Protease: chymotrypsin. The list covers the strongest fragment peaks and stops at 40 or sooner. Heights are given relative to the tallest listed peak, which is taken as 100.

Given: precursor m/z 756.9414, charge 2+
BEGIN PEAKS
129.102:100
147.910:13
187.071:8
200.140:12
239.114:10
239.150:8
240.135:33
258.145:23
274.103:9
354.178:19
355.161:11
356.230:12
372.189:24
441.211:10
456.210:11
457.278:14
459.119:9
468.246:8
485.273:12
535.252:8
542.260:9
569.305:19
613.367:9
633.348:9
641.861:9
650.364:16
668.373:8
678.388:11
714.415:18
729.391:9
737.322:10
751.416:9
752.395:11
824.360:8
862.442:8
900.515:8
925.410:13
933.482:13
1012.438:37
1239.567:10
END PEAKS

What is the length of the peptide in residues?
Residues: 13.

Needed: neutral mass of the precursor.
By the relation M = (m/z − 1.00728) × 2, M is 1511.868 Da.

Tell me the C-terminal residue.
Leucine or isoleucine (L/I)

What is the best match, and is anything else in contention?
[Acetyl]-SKNIKTPTNQKVL (very strong, 99%)

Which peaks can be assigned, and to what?
240.135 -> b2-H2O | 258.145 -> b2 | 354.178 -> b3-H2O | 355.161 -> b3-NH3 | 356.230 -> KNI internal | 372.189 -> b3 | 441.211 -> PTNQ internal | 457.278 -> a4 | 468.246 -> b4-NH3 | 485.273 -> b4 | 569.305 -> b10-NH3++ | 613.367 -> b5 | 633.348 -> b11-NH3++ | 641.861 -> b11++ | 668.373 -> PTNQKV internal | 714.415 -> b6 | 900.515 -> y8

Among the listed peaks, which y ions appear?
y8.

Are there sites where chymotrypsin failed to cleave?
No missed cleavages.